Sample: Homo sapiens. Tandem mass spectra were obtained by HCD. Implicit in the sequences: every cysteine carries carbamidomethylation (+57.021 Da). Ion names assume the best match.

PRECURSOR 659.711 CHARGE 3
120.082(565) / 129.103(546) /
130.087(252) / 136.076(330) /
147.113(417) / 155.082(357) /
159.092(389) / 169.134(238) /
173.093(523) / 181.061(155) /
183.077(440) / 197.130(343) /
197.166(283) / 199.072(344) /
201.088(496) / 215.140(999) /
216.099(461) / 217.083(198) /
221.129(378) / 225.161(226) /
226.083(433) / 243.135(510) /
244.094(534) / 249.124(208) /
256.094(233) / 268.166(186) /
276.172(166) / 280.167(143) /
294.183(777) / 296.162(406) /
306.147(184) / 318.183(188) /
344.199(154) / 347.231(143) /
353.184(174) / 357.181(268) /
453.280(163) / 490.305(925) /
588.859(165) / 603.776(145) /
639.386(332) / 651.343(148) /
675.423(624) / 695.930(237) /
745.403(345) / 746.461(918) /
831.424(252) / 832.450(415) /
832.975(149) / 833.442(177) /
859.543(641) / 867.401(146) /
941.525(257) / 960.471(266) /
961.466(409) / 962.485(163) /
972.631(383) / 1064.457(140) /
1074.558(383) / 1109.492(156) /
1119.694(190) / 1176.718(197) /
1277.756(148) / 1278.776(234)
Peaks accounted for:
  120.082 immonium F
  129.103 y1-H2O
  130.087 y1-NH3
  147.113 y1
  173.093 a2
  183.077 b2-H2O
  197.130 y3++
  199.072 int SE-H2O
  201.088 b2
  215.140 int IT
  217.083 int SE
  243.135 int EI
  276.172 y2-H2O
  294.183 y2
  296.162 b3-H2O
  306.147 int TGF
  318.183 int GFL
  344.199 int PVF
  353.184 b4-H2O
  490.305 y4
  588.859 y11++
  639.386 y12++
  675.423 y6
  695.930 y13++
  746.461 y7
  859.543 y8
  972.631 y9
  1119.694 y10
  1176.718 y11
  1277.756 y12
Candidate peptides:
- Q(+0.98)ALGSEITGFLLAGKPVFK	0.99
Formula: C93H149N21O26; Theoretical neutral mass: 1976.0983 Da; Explained intensity: 58%; Bonds covered: 13 of 18; Source protein: Secretoglobin family 1D member 1 (SCGB1D1, O95968); Stretches of unproven order: Q1-A2, L3-E6, G14-K15